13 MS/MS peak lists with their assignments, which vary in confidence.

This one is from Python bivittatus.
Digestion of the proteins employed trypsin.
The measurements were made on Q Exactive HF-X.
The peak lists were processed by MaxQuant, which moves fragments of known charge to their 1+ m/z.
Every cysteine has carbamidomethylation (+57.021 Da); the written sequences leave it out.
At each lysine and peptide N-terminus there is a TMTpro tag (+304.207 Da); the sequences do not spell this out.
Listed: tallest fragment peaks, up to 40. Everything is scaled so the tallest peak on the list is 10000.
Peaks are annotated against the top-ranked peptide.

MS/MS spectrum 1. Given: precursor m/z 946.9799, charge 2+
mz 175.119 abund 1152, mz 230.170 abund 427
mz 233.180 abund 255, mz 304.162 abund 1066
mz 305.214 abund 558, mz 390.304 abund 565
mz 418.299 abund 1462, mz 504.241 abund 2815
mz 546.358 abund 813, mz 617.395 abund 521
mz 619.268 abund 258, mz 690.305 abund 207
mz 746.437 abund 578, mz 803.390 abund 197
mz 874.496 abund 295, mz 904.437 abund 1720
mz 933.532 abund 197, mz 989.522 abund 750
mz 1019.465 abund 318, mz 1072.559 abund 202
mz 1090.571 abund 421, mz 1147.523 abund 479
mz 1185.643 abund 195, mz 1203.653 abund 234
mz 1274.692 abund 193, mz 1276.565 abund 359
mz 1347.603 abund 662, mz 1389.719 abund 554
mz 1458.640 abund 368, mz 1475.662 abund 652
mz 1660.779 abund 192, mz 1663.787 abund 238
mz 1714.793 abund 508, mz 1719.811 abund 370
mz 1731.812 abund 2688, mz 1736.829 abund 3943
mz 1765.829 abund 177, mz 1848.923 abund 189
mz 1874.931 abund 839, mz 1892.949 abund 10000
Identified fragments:
175.119: y1
304.162: y2
504.241: y4
619.268: y5
690.305: y6
803.390: y7
904.437: y8
1019.465: y9
1147.523: y10
1276.565: y11
1347.603: y12
1475.662: y13
418.299: b1
546.358: b2
617.395: b3
746.437: b4
874.496: b5
989.522: b6
1090.571: b7
1203.653: b8
1274.692: b9
1389.719: b10
1458.640: y13-NH3
1072.559: b7-H2O
1185.643: b8-H2O
390.304: a1
1892.949: precursor
305.214: tag ion
Match: LQAEQDTLADAEER, 99%
Cleavage: one end was not made by the enzyme
Residues whose order the peaks leave open: A11-E12

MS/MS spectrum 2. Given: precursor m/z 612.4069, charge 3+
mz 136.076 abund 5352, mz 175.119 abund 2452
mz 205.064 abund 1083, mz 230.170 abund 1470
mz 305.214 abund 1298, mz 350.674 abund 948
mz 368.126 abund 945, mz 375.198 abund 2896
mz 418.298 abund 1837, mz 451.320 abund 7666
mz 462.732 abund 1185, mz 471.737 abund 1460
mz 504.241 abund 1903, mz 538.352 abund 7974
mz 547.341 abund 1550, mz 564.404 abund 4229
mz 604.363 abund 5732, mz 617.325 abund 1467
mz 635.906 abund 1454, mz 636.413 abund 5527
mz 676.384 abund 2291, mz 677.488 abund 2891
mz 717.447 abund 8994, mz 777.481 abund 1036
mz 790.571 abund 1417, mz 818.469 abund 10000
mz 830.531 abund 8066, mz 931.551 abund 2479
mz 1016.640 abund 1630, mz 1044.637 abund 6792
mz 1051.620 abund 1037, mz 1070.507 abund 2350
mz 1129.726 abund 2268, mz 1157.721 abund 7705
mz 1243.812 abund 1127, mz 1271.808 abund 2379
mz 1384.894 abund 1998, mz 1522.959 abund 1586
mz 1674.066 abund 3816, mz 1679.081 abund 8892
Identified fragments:
451.320: y1
564.404: y2
677.488: y3
790.571: y4
418.298: b1
818.469: b4
931.551: b5
1044.637: b6
1157.721: b7
635.906: b8^2
1016.640: a6
1129.726: a7
305.214: tag ion
636.413: b8^2+i
Match: LREDIIILIK via the M+1 peak, 98%
Residues whose order the peaks leave open: R2-D4

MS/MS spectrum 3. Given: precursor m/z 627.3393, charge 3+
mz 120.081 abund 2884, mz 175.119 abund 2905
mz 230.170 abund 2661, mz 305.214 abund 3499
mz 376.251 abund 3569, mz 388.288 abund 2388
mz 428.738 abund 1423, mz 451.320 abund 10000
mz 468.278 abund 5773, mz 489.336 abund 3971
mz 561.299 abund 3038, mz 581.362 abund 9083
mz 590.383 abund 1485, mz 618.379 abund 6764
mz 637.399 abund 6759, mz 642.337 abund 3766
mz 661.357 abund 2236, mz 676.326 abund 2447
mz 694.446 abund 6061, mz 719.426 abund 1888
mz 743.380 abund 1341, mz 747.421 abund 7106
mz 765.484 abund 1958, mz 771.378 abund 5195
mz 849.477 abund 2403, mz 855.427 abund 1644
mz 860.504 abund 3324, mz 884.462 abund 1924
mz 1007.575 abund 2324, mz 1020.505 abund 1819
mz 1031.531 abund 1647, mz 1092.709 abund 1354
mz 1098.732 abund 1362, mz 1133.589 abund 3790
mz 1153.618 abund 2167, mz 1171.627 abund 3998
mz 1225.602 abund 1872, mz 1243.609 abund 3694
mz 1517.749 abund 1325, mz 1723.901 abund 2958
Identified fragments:
451.320: y1
637.399: y2
1020.505: y5
1133.589: y6
376.251: b1
489.336: b2
618.379: b3
747.421: b4
860.504: b5
1007.575: b6
1243.609: b8
855.427: y4-H2O
1225.602: b8-H2O
590.383: a3
719.426: a4
120.081: Imm-F
305.214: tag ion
Match: ALEELFPDWK and an aluminium ion in place of three protons (+23.958 Da), position not fixed by the fragments, 90%

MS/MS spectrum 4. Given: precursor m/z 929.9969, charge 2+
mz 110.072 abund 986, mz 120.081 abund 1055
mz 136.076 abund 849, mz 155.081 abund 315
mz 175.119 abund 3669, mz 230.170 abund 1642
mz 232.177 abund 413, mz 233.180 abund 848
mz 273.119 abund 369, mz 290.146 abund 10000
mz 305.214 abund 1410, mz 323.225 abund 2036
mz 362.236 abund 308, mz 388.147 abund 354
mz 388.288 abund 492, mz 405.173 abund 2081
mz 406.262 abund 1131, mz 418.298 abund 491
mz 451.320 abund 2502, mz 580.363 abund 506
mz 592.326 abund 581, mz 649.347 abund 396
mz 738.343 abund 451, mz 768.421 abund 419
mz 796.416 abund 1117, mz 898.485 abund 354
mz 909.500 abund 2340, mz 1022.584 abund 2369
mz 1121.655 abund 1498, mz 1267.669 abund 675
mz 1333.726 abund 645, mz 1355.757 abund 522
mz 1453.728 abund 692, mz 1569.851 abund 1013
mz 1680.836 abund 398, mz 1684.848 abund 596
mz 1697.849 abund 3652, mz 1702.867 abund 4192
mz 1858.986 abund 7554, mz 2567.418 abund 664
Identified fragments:
175.119: y1
290.146: y2
405.173: y3
738.343: y6
1267.669: y11
1453.728: y13
406.262: b1
592.326: b3
649.347: b4
796.416: b5
909.500: b6
1022.584: b7
1121.655: b8
1355.757: b10
1569.851: b12
273.119: y2-NH3
388.147: y3-NH3
768.421: a5
1858.986: precursor
120.081: Imm-F
136.076: Imm-Y
305.214: tag ion
Match: TGEGFLLVYAVN(deam)DR, 99%
Residues whose order the peaks leave open: G2-E3, Y9-A10

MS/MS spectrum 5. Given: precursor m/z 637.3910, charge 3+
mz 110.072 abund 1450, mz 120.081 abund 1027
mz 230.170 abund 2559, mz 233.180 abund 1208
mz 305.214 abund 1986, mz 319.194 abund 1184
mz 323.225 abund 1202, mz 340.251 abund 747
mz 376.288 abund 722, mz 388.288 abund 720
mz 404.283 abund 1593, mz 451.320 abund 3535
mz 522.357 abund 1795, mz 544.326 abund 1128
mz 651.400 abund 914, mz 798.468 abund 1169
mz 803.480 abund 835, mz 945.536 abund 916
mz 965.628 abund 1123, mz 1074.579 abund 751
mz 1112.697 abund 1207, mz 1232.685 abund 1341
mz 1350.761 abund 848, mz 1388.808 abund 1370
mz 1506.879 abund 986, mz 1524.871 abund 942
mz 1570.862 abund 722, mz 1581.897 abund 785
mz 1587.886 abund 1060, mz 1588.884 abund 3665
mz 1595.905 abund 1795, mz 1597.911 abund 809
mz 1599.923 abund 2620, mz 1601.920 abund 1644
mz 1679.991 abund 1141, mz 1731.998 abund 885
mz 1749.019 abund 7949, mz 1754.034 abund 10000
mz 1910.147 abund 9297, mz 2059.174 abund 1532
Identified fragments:
451.320: y1
522.357: y2
651.400: y3
798.468: y4
945.536: y5
1074.579: y6
1506.879: y7
404.283: b1
965.628: b3
1112.697: b4
1388.808: b6
376.288: a1
1910.147: precursor
120.081: Imm-F
305.214: tag ion
Match: VKEFFEAK, 99%
Residues whose order the peaks leave open: none

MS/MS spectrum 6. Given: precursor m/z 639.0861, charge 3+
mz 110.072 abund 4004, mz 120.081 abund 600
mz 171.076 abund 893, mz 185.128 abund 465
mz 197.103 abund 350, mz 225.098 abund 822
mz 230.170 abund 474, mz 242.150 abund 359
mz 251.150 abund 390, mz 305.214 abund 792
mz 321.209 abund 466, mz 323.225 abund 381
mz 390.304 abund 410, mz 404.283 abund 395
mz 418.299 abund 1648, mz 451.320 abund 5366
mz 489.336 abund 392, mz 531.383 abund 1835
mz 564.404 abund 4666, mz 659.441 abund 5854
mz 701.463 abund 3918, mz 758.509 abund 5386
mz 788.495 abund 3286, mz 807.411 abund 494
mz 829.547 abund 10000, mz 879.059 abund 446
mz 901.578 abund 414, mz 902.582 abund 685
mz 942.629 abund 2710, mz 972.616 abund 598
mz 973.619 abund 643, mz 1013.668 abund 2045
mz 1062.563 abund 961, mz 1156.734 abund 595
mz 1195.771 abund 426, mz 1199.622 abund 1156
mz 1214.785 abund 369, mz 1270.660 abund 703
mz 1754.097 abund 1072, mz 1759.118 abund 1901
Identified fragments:
451.320: y1
564.404: y2
701.463: y3
788.495: y4
901.578: y5
972.616: y6
1156.734: y8
418.299: b1
531.383: b2
659.441: b3
758.509: b4
829.547: b5
942.629: b6
1013.668: b7
1195.771: b9-H2O
390.304: a1
185.128: internal-AI
197.103: internal-SH-CO
225.098: internal-SH
242.150: internal-IQ
251.150: internal-HL
110.072: Imm-H
305.214: tag ion
902.582: y5+i
973.619: y6+i
Match: LIQVAIALSHLK via the M+1 peak, 99%
Residues whose order the peaks leave open: none

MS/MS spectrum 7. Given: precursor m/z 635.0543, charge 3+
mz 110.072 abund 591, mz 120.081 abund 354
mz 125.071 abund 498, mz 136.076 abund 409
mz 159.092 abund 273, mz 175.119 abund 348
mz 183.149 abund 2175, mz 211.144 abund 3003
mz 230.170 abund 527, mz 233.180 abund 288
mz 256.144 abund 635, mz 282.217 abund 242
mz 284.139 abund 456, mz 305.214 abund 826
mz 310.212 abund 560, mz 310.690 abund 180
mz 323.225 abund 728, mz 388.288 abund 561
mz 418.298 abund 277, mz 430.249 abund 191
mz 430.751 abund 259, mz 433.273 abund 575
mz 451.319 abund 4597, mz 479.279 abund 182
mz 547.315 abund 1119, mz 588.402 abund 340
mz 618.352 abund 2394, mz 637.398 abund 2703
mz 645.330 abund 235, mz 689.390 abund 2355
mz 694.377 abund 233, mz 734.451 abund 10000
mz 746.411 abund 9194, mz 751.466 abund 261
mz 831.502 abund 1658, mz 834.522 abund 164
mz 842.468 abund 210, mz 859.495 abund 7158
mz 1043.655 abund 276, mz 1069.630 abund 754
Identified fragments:
451.319: y1
637.398: y2
734.451: y3
1043.655: y6
433.273: b1
547.315: b2
618.352: b3
689.390: b4
746.411: b5
859.495: b6
1069.630: b8
310.690: y2-NH3^2
842.468: b6-NH3
831.502: a6
183.149: internal-LP-CO
211.144: internal-LP
256.144: internal-PW-CO
284.139: internal-PW
310.212: internal-PLV
159.092: Imm-W
305.214: tag ion
Match: QNAAGLPLVPWK via the M+1 peak, 99%
Residues whose order the peaks leave open: P7-L8

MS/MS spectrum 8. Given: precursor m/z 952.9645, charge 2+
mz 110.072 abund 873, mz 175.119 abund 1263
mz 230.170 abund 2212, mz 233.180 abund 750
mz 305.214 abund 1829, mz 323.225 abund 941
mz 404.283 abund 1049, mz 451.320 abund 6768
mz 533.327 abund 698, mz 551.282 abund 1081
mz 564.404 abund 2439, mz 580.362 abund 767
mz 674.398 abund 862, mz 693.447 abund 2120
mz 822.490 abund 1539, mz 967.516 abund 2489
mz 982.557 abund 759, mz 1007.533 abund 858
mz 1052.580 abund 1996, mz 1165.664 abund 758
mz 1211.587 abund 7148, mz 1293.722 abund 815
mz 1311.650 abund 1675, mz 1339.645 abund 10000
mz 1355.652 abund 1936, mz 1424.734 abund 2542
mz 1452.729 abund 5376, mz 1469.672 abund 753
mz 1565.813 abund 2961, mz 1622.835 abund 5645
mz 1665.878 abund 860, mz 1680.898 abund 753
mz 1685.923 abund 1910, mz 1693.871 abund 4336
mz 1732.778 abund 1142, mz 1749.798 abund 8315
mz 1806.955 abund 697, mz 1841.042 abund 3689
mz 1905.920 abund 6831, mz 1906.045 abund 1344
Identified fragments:
175.119: y1
674.398: y6
1007.533: y9
1469.672: y13
551.282: b2
305.214: tag ion
Match: MDMSEFGEAAPFLR, 80%

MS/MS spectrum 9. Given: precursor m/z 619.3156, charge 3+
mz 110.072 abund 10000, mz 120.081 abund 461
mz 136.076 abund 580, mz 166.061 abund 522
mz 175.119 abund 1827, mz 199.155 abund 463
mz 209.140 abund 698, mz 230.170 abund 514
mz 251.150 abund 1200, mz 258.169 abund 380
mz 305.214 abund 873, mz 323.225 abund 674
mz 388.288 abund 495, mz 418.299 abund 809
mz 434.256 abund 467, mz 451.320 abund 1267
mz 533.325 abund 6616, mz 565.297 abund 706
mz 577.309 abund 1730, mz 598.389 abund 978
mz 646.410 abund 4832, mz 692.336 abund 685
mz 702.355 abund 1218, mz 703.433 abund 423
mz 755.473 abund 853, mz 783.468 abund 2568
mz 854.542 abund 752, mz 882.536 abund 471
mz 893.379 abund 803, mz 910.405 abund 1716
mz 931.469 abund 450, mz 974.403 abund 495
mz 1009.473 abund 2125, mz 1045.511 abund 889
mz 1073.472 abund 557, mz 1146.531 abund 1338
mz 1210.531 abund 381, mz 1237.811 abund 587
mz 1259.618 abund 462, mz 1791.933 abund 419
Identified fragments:
175.119: y1
974.403: y7
1073.472: y8
1210.531: y9
418.299: b1
533.325: b2
646.410: b3
783.468: b4
882.536: b5
577.309: y5-CH4SO
692.336: y6-CH4SO
910.405: y7-CH4SO
1009.473: y8-CH4SO
1146.531: y9-CH4SO
1259.618: y10-CH4SO
755.473: a4
854.542: a5
251.150: internal-IH
110.072: Imm-H
136.076: Imm-Y
305.214: tag ion
Match: LDIHVW(diox)DGM(ox)YVR, 85%
Residues whose order the peaks leave open: W6-V11

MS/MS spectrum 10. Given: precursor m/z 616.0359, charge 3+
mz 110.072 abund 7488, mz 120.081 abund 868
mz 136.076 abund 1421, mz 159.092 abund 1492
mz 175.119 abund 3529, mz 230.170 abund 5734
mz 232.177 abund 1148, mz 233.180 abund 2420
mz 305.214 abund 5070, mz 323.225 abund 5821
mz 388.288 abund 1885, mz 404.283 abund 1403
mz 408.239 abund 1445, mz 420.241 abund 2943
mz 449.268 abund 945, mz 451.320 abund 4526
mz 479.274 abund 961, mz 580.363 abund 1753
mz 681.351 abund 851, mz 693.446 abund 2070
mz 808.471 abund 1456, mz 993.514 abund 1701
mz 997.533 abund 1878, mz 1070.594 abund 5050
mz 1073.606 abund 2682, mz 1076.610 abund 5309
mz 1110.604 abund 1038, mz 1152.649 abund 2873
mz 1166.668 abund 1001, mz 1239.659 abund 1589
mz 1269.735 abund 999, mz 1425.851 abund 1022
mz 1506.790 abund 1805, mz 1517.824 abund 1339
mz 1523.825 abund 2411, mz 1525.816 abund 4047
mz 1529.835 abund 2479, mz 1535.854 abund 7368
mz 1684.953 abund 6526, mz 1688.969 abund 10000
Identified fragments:
451.320: y1
580.363: y2
693.446: y3
808.471: y4
1425.851: y7
420.241: b1
1152.649: b5
305.214: tag ion
Match: DANKDIEK via the M+1 peak, 90%
Residues whose order the peaks leave open: A2-K4

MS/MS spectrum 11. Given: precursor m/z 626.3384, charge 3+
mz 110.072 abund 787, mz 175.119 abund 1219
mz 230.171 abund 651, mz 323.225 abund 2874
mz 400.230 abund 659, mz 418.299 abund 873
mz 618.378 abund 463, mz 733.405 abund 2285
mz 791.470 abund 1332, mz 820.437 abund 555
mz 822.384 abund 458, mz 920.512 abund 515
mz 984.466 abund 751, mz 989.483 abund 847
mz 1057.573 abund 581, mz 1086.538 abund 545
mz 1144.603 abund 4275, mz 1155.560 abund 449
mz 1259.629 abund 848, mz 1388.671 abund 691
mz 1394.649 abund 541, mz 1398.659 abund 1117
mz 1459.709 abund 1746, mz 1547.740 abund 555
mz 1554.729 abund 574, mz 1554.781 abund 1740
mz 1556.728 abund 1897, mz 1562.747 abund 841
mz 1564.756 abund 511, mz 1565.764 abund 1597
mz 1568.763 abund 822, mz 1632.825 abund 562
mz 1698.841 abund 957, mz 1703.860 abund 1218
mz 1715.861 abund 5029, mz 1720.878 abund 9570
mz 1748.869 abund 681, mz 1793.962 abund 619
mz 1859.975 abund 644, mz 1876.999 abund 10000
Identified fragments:
175.119: y1
1144.603: y10
1259.629: y11
1388.671: y12
1459.709: y13
418.299: b1
618.378: b3
733.405: b4
1876.999: precursor
Match: LAEDGPAIRN(deam)GRM(ox)R, 35% / LAEDGP(ox)AIRN(deam)GRMR, 10%

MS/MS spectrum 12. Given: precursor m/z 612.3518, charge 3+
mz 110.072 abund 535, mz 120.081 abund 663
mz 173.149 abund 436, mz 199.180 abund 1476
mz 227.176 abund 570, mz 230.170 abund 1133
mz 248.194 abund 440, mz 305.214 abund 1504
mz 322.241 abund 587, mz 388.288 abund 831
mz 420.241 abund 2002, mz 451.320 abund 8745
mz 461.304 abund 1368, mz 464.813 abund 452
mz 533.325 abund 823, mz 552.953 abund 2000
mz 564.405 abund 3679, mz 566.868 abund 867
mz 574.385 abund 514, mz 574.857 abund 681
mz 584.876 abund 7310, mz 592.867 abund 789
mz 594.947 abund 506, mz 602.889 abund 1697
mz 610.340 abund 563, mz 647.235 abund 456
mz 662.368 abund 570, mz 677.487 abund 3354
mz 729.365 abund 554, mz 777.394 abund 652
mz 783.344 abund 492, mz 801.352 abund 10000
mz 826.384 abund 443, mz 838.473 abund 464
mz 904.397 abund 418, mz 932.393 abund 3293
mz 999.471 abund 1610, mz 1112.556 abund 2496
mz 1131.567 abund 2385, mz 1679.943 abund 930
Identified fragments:
451.320: y1
564.405: y2
677.487: y3
420.241: b1
533.325: b2
801.352: b4
932.393: b5
783.344: b4-H2O
904.397: a5
199.180: internal-LI-CO
227.176: internal-LI
305.214: tag ion
Match: DLEDMLILIK plus an aluminium ion in place of three protons (+23.958 Da), site not determined, 90%

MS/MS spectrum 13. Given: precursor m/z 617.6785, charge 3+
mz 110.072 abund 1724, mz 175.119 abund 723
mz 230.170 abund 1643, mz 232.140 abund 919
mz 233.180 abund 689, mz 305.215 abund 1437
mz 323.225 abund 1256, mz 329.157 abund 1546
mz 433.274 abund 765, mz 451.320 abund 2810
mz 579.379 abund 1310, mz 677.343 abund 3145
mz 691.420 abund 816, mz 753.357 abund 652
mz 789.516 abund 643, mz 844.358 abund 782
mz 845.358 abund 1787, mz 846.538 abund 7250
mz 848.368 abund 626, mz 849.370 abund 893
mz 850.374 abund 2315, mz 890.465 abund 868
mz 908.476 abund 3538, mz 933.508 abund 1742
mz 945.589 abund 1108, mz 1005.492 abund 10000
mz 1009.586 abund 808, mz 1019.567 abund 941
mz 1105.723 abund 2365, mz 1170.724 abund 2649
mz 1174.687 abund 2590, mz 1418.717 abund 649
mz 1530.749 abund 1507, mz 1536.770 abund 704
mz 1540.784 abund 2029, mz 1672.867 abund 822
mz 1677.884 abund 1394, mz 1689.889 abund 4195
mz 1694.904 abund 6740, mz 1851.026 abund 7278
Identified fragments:
451.320: y1
579.379: y2
789.516: y4
846.538: y5
1174.687: y8
433.274: b1
677.343: b3
890.465: b5
1005.492: b6
1851.026: precursor
329.157: internal-DGR
305.215: tag ion
Match: QEDGRN(deam)GPLQK, 99%
Residues whose order the peaks leave open: E2-D3, G4-R5, P8-L9